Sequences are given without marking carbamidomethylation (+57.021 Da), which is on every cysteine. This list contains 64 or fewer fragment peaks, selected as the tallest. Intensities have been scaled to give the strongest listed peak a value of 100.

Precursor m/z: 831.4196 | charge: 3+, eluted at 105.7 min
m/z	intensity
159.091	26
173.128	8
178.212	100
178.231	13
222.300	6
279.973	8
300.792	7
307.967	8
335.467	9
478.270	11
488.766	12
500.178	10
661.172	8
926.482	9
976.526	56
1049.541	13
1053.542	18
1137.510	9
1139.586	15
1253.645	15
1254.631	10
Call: EPLGVCVGIGAWNYPFQIASWK, probability 60% or other, probability 40%
Ions assigned: 976.526 (y8), 159.091 (immonium W), 1053.542 (b11), 1139.586 (y9), 488.766 (y8++), 478.270 (b5-H2O)

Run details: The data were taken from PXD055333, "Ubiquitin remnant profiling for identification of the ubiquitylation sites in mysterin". Species of origin: Homo sapiens. The sample: strain: HEK293T; material: cells; genotype: mysterin RING finger and RZ finger mutant (H4014N/H4509A) overexpression; extract: K-ε-GG ubiquitin remnant peptide enrichment. The digestion used trypsin. Spectra from Orbitrap Fusion Lumos, fragmentation method HCD.